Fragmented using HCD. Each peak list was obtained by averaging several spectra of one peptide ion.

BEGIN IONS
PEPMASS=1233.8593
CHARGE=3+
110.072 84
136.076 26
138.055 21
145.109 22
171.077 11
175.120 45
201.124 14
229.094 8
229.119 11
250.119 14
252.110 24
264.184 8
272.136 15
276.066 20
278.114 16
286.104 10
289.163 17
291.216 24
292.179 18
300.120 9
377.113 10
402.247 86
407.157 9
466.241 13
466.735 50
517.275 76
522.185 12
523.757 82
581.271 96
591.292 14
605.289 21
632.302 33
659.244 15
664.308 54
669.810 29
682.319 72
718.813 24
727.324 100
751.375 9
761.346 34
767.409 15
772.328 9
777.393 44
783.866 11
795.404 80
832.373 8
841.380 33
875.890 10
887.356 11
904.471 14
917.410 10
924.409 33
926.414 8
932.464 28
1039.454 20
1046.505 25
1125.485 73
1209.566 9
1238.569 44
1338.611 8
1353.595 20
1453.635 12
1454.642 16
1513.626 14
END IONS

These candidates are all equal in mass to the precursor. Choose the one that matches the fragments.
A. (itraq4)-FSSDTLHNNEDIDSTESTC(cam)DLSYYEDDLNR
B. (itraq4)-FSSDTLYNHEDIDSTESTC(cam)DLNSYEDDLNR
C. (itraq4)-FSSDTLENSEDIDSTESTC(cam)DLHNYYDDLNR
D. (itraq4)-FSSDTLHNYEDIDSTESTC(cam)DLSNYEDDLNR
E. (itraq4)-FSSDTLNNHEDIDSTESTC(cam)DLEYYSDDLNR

Best fit: D

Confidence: 99%
Peak annotations:
110.072,imm H
136.076,imm Y
145.109,tag ion
175.120,y1+
201.124,internal LS
229.119,internal DI
250.119,internal NY-CO
252.110,internal HN
264.184,a1+
272.136,y2-NH3+
276.066,internal C(cam)D
278.114,internal NY
289.163,y2+
292.179,b1+
377.113,internal TC(cam)D
402.247,y3+
407.157,internal NYE
466.241,b3+
466.735,b7++
517.275,y4+
522.185,internal NYED
523.757,b8++
581.271,b4+
605.289,b9++
632.302,y5+
664.308,b5-H2O+
669.810,b10++
682.319,b5+
718.813,b11-NH3++
727.324,b11++
761.346,y6+
767.409,a6+
777.393,b6-H2O+
783.866,b12++
795.404,b6+
832.373,b13-H2O++
841.380,b13++
875.890,b14-H2O++
904.471,a7+
924.409,y7+
926.414,b15-H2O++
932.464,b7+
1046.505,b8+
1125.485,y9+
1209.566,b9+
1238.569,y10+
1338.611,b10+
1353.595,y11+
1453.635,b11+
1454.642,b11+ isotope
1513.626,y12+